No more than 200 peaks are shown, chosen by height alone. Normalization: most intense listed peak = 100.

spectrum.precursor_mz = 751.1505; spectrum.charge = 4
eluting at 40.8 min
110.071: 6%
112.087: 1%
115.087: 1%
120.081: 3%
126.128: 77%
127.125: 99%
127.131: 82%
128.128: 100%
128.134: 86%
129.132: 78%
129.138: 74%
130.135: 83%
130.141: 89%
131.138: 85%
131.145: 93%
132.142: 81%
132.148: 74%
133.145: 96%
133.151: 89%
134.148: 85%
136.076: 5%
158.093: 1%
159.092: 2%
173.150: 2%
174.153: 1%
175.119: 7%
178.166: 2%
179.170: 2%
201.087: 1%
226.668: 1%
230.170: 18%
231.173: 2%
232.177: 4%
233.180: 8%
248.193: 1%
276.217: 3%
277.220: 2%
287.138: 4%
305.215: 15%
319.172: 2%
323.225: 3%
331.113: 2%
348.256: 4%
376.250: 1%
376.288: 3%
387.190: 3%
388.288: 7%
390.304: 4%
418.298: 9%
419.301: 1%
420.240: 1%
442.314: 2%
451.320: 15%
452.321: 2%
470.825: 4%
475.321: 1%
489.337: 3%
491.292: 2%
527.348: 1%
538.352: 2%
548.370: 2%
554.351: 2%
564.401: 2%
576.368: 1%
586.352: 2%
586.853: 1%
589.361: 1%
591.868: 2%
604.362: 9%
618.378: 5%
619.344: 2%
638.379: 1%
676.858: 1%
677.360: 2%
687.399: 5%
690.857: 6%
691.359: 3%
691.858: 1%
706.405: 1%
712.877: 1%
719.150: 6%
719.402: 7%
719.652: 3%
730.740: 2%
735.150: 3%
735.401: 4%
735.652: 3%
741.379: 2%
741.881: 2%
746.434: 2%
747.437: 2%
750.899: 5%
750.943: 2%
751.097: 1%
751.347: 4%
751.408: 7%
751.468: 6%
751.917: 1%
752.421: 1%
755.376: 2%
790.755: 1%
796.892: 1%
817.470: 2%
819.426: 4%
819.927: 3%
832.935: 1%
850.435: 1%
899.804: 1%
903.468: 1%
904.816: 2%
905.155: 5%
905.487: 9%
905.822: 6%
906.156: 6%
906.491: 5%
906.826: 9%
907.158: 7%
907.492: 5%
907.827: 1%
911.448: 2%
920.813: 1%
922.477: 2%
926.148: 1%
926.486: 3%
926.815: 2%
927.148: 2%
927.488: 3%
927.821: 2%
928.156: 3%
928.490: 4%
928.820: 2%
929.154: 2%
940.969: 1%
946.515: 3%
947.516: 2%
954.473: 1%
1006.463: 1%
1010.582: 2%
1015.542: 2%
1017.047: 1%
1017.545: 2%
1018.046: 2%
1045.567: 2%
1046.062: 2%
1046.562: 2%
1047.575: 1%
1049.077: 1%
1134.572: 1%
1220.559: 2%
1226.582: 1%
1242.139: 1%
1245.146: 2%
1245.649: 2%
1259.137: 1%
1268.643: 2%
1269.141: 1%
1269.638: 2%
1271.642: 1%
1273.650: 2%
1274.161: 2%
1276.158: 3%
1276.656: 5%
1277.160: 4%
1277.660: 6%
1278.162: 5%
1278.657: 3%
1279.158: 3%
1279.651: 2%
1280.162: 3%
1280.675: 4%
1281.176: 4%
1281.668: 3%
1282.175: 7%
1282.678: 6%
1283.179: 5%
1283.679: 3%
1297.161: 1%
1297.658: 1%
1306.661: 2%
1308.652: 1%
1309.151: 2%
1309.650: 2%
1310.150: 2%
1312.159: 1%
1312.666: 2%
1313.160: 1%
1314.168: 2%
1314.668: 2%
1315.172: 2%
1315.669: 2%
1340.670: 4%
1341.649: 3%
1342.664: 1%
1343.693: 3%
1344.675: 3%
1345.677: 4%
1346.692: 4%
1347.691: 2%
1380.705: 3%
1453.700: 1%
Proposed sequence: [TMTpro]-LAEQAERYDEM[Oxidation]VESM[Oxidation]K[TMTpro]K[TMTpro], probability 99%
PTMs: a TMTpro tag on the N-terminus, oxidation on M11, oxidation on M15, a TMTpro tag on K16 and a TMTpro tag on K17 | Monoisotopic mass: 3000.5718 Da | Error: +0.4 ppm | Bond coverage: 10 of 16 | Source protein: 14-3-3 protein epsilon (YWHAE, P62258) | Position in protein: 13-29 | Protein's organism: Homo sapiens | Residues the ladder does not order: R7-D9, M11-M15
Assignments: 112.087 Imm-R-NH3, 126.128 tag reporter, 127.125 tag reporter, 127.131 tag reporter, 128.128 tag reporter, 128.134 tag reporter, 129.132 tag reporter, 129.138 tag reporter, 130.135 tag reporter, 130.141 tag reporter, 131.138 tag reporter, 131.145 tag reporter, 132.142 tag reporter, 132.148 tag reporter, 133.145 tag reporter, 133.151 tag reporter, 134.148 tag reporter, 136.076 Imm-Y, 305.215 whole tag, 390.304 a1, 418.298 b1, 419.301 b1 13C, 442.314 y2++, 451.320 y1, 452.321 y1 13C, 489.337 b2, 618.378 b3, 690.857 b9++, 691.359 b9++ 13C, 691.858 b9++ 13C2, 735.150 precursor-CH4SO++++, 735.401 precursor-CH4SO++++ 13C, 735.652 precursor-CH4SO++++ 13C2, 746.434 b4, 747.437 b4 13C, 755.376 b10++, 817.470 b5, 946.515 b6, 947.516 b6 13C, 1380.705 b9

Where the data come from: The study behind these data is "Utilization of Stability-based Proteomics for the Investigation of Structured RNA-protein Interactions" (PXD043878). In terms of species, the sample is from Homo sapiens. The sample: strain: LNCaP; material: nuclear lysate. The peptides come from proteins digested with trypsin. Peptides were fragmented with HCD and the spectra were recorded on Orbitrap Exploris 480.